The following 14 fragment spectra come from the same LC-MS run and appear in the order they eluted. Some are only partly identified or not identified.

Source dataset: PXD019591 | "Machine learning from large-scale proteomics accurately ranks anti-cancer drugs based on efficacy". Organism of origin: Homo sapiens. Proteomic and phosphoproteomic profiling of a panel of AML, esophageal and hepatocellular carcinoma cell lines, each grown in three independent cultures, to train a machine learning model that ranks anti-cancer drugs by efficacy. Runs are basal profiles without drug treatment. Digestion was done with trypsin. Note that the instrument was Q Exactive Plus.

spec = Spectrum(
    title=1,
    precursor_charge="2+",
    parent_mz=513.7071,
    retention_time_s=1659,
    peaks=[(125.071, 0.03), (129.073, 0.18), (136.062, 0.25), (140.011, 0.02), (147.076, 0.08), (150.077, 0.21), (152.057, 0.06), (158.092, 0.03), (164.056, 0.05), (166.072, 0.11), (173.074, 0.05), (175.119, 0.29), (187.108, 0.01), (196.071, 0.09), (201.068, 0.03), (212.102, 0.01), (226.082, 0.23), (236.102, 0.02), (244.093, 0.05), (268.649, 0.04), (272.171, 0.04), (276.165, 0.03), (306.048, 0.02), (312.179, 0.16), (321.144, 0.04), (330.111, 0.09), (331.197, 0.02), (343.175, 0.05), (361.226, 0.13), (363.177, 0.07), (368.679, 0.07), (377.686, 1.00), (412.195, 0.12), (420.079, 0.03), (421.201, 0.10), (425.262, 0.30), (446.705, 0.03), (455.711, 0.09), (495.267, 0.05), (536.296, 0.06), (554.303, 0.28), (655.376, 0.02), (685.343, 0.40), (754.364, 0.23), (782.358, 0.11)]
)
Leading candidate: SSS(+79.97)MELHR (confident, 99%)
Intensity explained: 57%
Source protein: DENN domain-containing protein 4C (DENND4C, Q5VZ89)
Peak assignments: y1 +R 175.119, y2 +H 312.179, y3 +L 425.262, y4 +E 554.303, y5 +M 685.343, y5^2+ 343.175, y1-NH3 158.092, y4-H2O 536.296, y4-H2O^2+ 268.649, y6-H3PO4 754.364, y6-H3PO4^2+ 377.686, y7-H3PO4^2+ 421.201, b3-H3PO4 244.093, a2 147.076

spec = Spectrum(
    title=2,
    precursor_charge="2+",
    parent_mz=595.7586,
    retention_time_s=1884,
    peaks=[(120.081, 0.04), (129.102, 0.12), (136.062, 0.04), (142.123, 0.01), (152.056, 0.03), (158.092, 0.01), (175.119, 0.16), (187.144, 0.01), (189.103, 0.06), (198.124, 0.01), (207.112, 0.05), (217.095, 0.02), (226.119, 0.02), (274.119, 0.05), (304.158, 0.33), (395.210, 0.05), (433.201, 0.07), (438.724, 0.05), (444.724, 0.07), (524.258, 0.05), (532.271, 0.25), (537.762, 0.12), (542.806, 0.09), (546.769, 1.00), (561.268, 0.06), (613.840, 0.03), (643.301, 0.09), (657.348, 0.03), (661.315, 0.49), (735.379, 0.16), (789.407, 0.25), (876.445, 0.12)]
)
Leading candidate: S(+79.97)FSKEVEER (confident, 99%)
Intensity explained: 76%
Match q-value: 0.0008
Source protein: Eukaryotic translation initiation factor 4 gamma 1 (EIF4G1, Q04637)
Peak assignments: y1 +R 175.119, y2 +E 304.158, y3 +E 433.201, y4 +V 532.271, y5 +E 661.315, y6 +K 789.407, y6^2+ 395.210, y7 +S 876.445, y7^2+ 438.724, y1-NH3 158.092, y5-H2O 643.301, b2-H3PO4 217.095, b5-H3PO4 561.268, precursor-H3PO4^2+ 546.769, immonium F 120.081

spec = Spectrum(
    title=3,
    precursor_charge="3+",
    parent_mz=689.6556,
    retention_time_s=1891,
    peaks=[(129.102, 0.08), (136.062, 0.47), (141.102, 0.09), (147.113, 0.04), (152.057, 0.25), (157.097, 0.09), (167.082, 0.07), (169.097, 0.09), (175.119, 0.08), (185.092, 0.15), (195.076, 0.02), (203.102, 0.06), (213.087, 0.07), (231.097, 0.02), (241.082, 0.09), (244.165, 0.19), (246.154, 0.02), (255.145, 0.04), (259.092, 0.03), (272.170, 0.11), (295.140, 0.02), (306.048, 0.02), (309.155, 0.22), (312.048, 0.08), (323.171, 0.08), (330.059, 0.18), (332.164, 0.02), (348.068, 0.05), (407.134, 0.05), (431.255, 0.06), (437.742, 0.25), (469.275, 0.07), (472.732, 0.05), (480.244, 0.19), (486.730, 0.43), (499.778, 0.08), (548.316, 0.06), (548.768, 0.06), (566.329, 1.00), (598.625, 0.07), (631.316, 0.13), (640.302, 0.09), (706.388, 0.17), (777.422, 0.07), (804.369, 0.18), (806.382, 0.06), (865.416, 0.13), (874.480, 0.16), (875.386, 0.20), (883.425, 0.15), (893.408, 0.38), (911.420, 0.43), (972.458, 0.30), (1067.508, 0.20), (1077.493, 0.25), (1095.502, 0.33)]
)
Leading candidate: ETPRPEGGSPSPAGT(+79.97)PPQPK (fairly confident, 90%)
Intensity explained: 66%
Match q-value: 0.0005
Source protein: Junctophilin-2 (JPH2, Q9BR39)
Peak assignments: y1 +K 147.113, y2 +P 244.165, y4 +PQ 469.275, y5 +P 566.329, y7 +GT(+79.97) 804.369, y9 +PA 972.458, y9^2+ 486.730, b2 +ET 231.097, b9 911.420, b11 +PS 1095.502, y1-H2O 129.102, y7-H3PO4 706.388, y8-H3PO4 777.422, y9-H3PO4 874.480, y9-H3PO4^2+ 437.742, b2-H2O 213.087, b8-H2O 806.382, b9-H2O 893.408, b11-H2O 1077.493, a2 203.102, a9 883.425, a11 1067.508, internal PA-CO 141.102, internal SP-CO 157.097, internal SP-H2O 167.082, internal PA 169.097, internal SP 185.092, internal PPQ 323.171, internal PAGT(+79.97) 407.134

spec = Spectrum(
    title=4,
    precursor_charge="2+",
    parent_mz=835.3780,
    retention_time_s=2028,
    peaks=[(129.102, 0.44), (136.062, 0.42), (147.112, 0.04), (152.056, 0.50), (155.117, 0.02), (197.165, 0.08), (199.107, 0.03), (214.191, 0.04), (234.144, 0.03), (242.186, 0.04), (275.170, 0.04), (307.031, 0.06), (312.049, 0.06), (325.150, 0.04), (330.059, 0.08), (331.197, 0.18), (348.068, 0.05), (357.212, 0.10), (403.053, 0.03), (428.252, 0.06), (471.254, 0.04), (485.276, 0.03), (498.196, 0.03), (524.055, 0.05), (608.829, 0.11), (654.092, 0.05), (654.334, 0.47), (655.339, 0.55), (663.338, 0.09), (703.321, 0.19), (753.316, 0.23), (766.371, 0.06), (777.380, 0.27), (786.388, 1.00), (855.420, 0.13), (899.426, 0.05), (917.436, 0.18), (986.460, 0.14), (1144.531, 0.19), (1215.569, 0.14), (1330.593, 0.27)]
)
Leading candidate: KIDAGTMAEPSAS(+79.97)PSK (fairly confident, 95%)
Intensity explained: 59%
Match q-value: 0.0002
Source protein: Uncharacterized protein C9orf40 (C9orf40, Q8IXQ3)
Peak assignments: y1 +K 147.112, y2 +S 234.144, y3 +P 331.197, y4 +S(+79.97) 498.196, y7 +PSA 753.316, b2 +KI 242.186, b3 +D 357.212, b4 +A 428.252, b9 917.436, y1-H2O 129.102, y5-H3PO4 471.254, y7-H3PO4 655.339, y9-H3PO4 855.420, y10-H3PO4 986.460, y12-H3PO4 1144.531, y13-H3PO4 1215.569, y14-H3PO4 1330.593, b9-H2O 899.426, a2 214.191, precursor-H3PO4^2+ 786.388

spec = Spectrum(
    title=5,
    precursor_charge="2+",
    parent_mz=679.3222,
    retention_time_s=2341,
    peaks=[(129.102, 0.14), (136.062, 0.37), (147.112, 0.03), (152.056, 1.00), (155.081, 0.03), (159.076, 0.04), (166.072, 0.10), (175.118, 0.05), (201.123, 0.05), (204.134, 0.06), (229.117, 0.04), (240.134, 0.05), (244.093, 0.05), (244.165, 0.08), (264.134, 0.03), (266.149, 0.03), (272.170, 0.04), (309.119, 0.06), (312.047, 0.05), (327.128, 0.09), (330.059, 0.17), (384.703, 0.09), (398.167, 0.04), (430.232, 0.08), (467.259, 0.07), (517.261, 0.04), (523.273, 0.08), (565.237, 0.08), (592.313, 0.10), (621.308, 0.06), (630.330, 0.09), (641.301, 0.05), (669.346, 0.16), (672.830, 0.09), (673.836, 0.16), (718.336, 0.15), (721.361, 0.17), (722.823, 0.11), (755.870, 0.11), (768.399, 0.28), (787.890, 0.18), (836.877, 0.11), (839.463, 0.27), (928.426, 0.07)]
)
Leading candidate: LAGTSGSDKGLS(+79.97)GK (leaning, 80%); else LAGTSGS(+79.97)DKGLSGK (doubtful, 5%)
Source protein: Thymocyte nuclear protein 1 (THYN1, Q9P016)
Peak assignments for the first candidate: y1 +K 147.112, y2 +G 204.134, y6 669.346, y9 +GSD 928.426, b5 430.232, y1-H2O 129.102, precursor-H3PO4^2+ 630.330

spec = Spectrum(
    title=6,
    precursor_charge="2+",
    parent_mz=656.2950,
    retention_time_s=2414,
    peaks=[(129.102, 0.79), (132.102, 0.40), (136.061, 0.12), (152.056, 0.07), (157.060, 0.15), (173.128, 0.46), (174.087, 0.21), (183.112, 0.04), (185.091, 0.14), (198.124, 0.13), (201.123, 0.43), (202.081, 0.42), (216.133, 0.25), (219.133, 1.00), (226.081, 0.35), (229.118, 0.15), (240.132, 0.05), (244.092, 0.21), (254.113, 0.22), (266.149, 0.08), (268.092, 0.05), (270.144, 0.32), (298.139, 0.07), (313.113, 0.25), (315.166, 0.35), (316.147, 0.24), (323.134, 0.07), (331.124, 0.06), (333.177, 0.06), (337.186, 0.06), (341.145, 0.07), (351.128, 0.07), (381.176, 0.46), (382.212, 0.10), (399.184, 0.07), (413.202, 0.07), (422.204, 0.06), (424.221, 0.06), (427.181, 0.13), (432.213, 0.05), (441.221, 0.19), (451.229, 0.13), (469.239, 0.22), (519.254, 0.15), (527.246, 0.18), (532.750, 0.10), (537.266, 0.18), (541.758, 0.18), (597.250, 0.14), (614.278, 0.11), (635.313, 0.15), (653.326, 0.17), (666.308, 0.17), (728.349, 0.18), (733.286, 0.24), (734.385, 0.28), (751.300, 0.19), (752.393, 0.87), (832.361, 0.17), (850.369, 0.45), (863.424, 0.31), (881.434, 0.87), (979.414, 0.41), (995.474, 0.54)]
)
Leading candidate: KSPSS(+79.97)PSVENSI (leaning, 70%); else KSPS(+79.97)SPSVENSI (doubtful, 15%); else KS(+79.97)PSSPSVENSI (doubtful, 10%)
Peak assignments for the first candidate: y1 +I 132.102, y2 +S 219.133, y3 +N 333.177, b2 +KS 216.133, b7 751.300, b8 +V 850.369, b9 +E 979.414, y2-H2O 201.123, y3-H2O 315.166, y3-NH3 316.147, y7-NH3 728.349, b2-H2O 198.124, b4-H2O 382.212, b5-H3PO4 469.239, b7-H3PO4 653.326, b7-H2O 733.286, b8-H3PO4 752.393, b8-H2O 832.361, b9-H3PO4 881.434, b9-H3PO4^2+ 441.221, b10-H3PO4 995.474, b11-H3PO4^2+ 541.758, internal NS-CO 174.087, internal SP 185.091, internal NS 202.081, internal EN-H2O 226.081, internal VE 229.118, internal EN 244.092, internal ENS-H2O 313.113, internal ENS 331.124, internal PSVE 413.202, internal PSVEN 527.246, internal PSVENS 614.278

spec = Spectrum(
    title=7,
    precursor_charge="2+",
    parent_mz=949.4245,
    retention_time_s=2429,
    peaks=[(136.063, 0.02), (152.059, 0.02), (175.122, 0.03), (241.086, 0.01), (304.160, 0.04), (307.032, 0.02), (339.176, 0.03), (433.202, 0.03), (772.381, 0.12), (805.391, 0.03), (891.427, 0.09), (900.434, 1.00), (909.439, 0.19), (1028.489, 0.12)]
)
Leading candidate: (-17.03)-QARPGPQSPGS(+79.97)PLEEER (fairly confident, 90%)
Intensity explained: 78%
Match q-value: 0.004
Peak assignments: y2 +ER 304.160, y3 +E 433.202, y6 +PLE 772.381, b3 +(-17.03)-QAR 339.176, b8 805.391, b11-H3PO4 1028.489, precursor-H3PO4^2+ 900.434

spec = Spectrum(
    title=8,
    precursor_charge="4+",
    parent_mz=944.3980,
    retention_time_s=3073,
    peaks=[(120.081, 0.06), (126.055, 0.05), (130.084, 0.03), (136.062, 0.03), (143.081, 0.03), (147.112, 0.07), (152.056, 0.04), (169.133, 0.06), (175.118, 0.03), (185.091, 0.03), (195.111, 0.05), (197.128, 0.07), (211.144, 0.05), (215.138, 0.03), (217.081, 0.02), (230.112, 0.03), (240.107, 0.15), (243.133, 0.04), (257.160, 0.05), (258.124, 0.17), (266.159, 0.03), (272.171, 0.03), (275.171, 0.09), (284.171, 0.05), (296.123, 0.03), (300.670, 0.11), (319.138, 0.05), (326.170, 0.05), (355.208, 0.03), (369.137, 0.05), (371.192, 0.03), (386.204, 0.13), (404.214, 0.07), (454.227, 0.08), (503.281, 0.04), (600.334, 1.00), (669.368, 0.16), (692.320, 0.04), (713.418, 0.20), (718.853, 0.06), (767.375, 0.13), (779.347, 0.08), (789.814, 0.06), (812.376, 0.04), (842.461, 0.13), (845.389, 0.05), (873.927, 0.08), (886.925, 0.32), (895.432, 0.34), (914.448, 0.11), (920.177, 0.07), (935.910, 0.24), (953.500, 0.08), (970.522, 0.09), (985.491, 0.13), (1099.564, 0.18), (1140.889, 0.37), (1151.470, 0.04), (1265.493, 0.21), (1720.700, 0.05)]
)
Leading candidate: NGFPHPEPDC(+57.02)NPSEAASEESNS(+79.97)EIEQEIPVEQK (doubtful, 35%); else NGFPHPEPDC(+57.02)NPSEAASEES(+79.97)NSEIEQEIPVEQK (doubtful, 30%); else NGFPHPEPDC(+57.02)NPSEAAS(+79.97)EESNSEIEQEIPVEQK (doubtful, 20%)
Source protein: Nucleolar RNA helicase 2 (DDX21, Q9NR30)
Peak assignments for the first candidate: y1 +K 147.112, y2 +Q 275.171, y3 +E 404.214, y4 +V 503.281, y5 +P 600.334, y5^2+ 300.670, y6 +I 713.418, y7 +E 842.461, y8 +Q 970.522, y9 +E 1099.564, b3 +NGF 319.138, b7 779.347, b11 1265.493, b14^2+ +PSE 789.814, b16 +AA 1720.700, y1-NH3 130.084, y2-H2O 257.160, y3-H2O 386.204, y8-NH3 953.500, internal AA 143.081, internal PV-CO 169.133, internal PS 185.091, internal PV 197.128, internal IP 211.144, internal EI-CO 215.138, internal SE 217.081, internal AAS 230.112, internal EI 243.133, internal PVE 326.170, internal IEQ 371.192, internal PVEQ 454.227, immonium F 120.081

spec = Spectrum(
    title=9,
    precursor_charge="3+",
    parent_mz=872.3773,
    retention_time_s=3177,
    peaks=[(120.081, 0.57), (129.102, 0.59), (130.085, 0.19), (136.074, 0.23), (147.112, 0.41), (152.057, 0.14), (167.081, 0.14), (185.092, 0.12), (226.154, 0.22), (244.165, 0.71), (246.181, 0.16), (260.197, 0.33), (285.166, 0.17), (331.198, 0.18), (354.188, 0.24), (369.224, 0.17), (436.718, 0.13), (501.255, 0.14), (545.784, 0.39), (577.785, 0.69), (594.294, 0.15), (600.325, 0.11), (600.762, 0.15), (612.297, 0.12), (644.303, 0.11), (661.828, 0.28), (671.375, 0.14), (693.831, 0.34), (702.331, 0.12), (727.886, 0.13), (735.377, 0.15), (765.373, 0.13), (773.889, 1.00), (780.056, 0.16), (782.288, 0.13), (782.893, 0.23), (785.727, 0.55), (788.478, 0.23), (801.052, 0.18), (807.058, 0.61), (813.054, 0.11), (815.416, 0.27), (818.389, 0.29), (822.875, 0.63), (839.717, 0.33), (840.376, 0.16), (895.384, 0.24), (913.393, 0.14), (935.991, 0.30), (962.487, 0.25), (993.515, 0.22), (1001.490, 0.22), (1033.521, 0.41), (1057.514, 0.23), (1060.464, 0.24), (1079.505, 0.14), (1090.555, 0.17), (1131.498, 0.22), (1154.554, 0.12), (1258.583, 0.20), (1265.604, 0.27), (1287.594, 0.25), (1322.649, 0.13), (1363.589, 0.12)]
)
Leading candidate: RQS(+79.97)FGGSLFAYS(+79.97)PGGAHGM(+15.99)LSSPK (fairly confident, 95%)
Intensity explained: 53%
Source protein: AT-rich interactive domain-containing protein 3A (ARID3A, Q99856)
Peak assignments: y1 +K 147.112, y2 +P 244.165, y3 +S 331.198, y7 735.377, y8^2+ +H 436.718, y11 +GGA 1057.514, y12 +P 1154.554, y12^2+ 577.785, b2 +RQ 285.166, b8 913.393, b9 +F 1060.464, b10 +A 1131.498, y1-H2O 129.102, y1-NH3 130.085, y2-H2O 226.154, y7-CH4SO 671.375, y11-CH4SO 993.515, y12-CH4SO^2+ 545.784, y13-H3PO4^2+ 612.297, y14-H3PO4^2+ 693.831, b3-H3PO4 354.188, b4-H3PO4 501.255, b7-H3PO4 702.331, b8-H3PO4 815.416, b8-H2O 895.384, b9-H3PO4 962.487, b10-H3PO4 1033.521, b12-H3PO4 1363.589, precursor-H3PO4^3+ 839.717, internal SP-H2O 167.081, internal SP 185.092, immonium F 120.081, immonium Y 136.074

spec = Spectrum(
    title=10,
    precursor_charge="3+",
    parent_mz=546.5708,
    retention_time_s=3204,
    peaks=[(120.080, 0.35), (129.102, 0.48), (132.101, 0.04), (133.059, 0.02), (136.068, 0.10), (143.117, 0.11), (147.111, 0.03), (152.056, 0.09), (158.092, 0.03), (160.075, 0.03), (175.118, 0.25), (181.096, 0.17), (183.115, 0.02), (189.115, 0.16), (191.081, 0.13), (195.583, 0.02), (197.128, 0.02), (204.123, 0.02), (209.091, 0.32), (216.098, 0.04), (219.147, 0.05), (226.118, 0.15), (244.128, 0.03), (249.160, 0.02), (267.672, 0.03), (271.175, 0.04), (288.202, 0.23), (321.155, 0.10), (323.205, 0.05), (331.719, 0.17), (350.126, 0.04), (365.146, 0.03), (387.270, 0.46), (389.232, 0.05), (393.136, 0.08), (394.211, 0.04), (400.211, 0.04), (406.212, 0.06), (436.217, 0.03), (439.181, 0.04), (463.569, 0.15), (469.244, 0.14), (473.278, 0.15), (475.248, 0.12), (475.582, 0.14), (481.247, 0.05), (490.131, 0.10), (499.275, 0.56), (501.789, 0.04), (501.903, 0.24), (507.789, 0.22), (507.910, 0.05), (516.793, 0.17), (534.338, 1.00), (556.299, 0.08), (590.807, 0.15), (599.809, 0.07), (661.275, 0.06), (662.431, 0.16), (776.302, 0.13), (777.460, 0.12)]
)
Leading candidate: QPS(+79.97)DSS(+79.97)VDKFVLR (fairly confident, 90%); else QPS(+79.97)DS(+79.97)SVDKFVLR (doubtful, 10%)
Intensity explained: 48%
Source protein: Huntingtin (HTT, P42858)
Peak assignments for the first candidate: y1 +R 175.118, y2 +L 288.202, y3 +V 387.270, y4 +F 534.338, y4^2+ 267.672, y5 +K 662.431, y5^2+ 331.719, y6 +D 777.460, y6^2+ 389.232, b2 +QP 226.118, y1-NH3 158.092, y2-NH3 271.175, y5-NH3^2+ 323.205, y8-H3PO4^2+ 473.278, y9-H3PO4^2+ 516.793, b2-NH3 209.091, b4-H2O 490.131, internal DK 244.128, immonium F 120.080

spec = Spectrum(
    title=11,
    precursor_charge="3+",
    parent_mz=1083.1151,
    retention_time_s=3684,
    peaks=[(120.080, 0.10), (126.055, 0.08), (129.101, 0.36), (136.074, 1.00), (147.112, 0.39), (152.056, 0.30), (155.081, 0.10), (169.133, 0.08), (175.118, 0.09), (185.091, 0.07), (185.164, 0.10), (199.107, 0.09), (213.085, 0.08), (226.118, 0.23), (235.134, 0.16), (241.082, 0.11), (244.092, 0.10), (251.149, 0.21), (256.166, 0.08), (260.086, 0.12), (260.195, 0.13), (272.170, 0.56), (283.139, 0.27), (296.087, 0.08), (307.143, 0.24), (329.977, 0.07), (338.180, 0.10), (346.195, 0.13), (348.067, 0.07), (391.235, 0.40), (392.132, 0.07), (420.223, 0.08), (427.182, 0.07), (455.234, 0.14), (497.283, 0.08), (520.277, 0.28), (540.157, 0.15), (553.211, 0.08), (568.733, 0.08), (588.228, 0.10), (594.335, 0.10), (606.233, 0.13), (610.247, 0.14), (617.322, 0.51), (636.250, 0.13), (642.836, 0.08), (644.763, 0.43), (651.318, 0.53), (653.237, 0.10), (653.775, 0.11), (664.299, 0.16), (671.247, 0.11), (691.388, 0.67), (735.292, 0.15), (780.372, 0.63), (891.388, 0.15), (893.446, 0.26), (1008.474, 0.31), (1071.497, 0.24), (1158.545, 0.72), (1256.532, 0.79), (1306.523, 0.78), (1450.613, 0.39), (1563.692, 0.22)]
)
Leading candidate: HLSPNDNENDTSYVIES(+79.97)DEDLEMEMLK (tentative, 60%); else HLSPNDNENDT(+79.97)SYVIESDEDLEMEMLK (doubtful, 30%)
Source protein: Bifunctional 3'-5' exonuclease/ATP-dependent helicase WRN (WRN, Q14191)
Peak assignments for the first candidate: y1 +K 147.112, y2 +L 260.195, y3 +M 391.235, y4 +E 520.277, y5 +M 651.318, y7 +LE 893.446, y8 +D 1008.474, b2 +HL 251.149, b3 +S 338.180, b6 +PND 664.299, b10^2+ 568.733, y1-H2O 129.101, y12-H3PO4 1450.613, y13-H3PO4 1563.692, b11-H2O^2+ 610.247, b12-H2O 1306.523, b13-H2O^2+ 735.292, internal SP 185.091, internal NE 244.092, internal MEM 392.132, immonium Y 136.074

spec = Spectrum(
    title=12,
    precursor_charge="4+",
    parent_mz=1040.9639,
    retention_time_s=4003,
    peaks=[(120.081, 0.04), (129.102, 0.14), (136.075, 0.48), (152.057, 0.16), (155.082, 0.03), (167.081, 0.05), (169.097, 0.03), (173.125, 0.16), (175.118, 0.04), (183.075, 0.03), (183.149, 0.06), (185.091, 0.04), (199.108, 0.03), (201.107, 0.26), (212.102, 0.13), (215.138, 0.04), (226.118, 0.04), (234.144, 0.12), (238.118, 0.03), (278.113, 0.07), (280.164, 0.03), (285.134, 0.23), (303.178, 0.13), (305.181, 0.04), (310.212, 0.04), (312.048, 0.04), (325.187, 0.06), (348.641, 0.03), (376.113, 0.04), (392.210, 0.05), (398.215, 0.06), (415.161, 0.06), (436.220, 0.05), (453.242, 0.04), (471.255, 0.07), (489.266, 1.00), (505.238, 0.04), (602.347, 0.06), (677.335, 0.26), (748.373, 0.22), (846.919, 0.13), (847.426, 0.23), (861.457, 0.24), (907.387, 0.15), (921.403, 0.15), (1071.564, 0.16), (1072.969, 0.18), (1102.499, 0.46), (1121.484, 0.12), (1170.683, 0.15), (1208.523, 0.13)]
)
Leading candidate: FHINWEDNTEKLEDAES(+79.97)SNPNLQSLLS(+79.97)TDALPSASK (doubtful, 25%); else FHINWEDNTEKLEDAESS(+79.97)NPNLQSLLS(+79.97)TDALPSASK (doubtful, 15%); else FHINWEDNTEKLEDAES(+79.97)SNPNLQSLLST(+79.97)DALPSASK (doubtful, 15%); else FHINWEDNT(+79.97)EKLEDAESSNPNLQSLLS(+79.97)TDALPSASK (doubtful, 15%)
Peak assignments for the first candidate: y2 +SK 234.144, y3 +A 305.181, y4 +S 392.210, y5 +P 489.266, y6 +L 602.347, b2 +FH 285.134, b3 +I 398.215, y1-H2O 129.102, y5-H2O 471.255, y11-H3PO4 1071.564, b19-H3PO4^2+ 1121.484, internal PNL 325.187, internal PNLQ 453.242, immonium F 120.081

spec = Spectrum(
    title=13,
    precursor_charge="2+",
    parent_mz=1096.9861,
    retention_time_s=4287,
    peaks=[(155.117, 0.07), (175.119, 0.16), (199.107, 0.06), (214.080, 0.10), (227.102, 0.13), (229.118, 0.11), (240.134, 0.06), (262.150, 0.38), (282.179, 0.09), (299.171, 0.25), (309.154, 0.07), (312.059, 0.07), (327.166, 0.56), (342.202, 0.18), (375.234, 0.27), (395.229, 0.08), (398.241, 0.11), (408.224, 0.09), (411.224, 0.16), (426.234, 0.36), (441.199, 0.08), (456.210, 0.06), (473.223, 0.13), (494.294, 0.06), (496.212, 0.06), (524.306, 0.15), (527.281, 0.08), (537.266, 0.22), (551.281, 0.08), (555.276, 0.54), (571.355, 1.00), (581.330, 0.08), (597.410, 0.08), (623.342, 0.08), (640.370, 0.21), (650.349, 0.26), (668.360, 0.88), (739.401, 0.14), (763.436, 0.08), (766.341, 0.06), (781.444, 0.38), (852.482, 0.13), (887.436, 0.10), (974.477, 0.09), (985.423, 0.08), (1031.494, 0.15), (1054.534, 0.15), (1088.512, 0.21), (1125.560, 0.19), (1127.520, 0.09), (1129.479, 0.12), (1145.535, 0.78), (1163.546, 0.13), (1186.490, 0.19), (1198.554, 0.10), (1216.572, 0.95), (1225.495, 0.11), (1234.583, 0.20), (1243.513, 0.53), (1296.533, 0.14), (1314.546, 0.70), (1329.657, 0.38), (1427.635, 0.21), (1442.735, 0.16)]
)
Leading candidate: SGS(+79.97)IVELIAGGGSSC(+57.02)S(+79.97)PVLSR (tentative, 55%); else S(+79.97)GSIVELIAGGGSSC(+57.02)S(+79.97)PVLSR (tentative, 40%)
Source protein: Huntingtin (HTT, P42858)
Peak assignments for the first candidate: y1 +R 175.119, y2 +S 262.150, y3 +L 375.234, y5 +PV 571.355, y8 +SC(+57.02)S(+79.97) 985.423, y10 +GS 1129.479, y11 +G 1186.490, y12 +G 1243.513, y13 +A 1314.546, y14 +I 1427.635, b3 +SGS(+79.97) 312.059, b7 766.341, y8-H3PO4 887.436, y9-H3PO4 974.477, y10-H3PO4 1031.494, y11-H3PO4 1088.512, y12-H3PO4 1145.535, y12-H2O 1225.495, y13-H3PO4 1216.572, y13-H2O 1296.533, y14-H3PO4 1329.657, y15-H3PO4 1442.735, b3-H3PO4 214.080, b4-H3PO4 327.166, b5-H3PO4 426.234, b6-H3PO4 555.276, b7-H3PO4 668.360, b8-H3PO4 781.444, b9-H3PO4 852.482, internal VE 229.118, internal IAGG 299.171, internal IVE 342.202

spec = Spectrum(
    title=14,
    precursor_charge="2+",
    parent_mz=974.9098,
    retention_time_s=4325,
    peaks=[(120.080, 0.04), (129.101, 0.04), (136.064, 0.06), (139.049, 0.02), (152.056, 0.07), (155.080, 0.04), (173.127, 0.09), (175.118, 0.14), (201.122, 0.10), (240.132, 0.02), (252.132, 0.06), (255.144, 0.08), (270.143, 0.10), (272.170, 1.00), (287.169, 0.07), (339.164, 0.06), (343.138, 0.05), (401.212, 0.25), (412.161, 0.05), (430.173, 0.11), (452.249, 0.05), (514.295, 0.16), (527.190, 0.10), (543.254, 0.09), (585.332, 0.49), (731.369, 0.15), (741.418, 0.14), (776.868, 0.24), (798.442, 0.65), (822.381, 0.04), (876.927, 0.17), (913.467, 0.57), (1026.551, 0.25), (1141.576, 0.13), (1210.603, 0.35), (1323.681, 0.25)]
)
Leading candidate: SLS(+79.97)C(+57.02)LS(+79.97)DLDGGVALEPR (fairly confident, 95%)
Intensity explained: 79%
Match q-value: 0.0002
Source protein: Protein phosphatase 1 regulatory subunit 3D (PPP1R3D, O95685)
Peak assignments: y1 +R 175.118, y2 +P 272.170, y3 +E 401.212, y4 +L 514.295, y5 +A 585.332, y7 +GV 741.418, y8 +G 798.442, y9 +D 913.467, y10 +L 1026.551, y11 +D 1141.576, b2 +SL 201.122, y2-NH3 255.144, y12-H3PO4 1210.603, y13-H3PO4 1323.681, b3-H3PO4 270.143, b4-H3PO4 430.173, b5-H3PO4 543.254, a2 173.127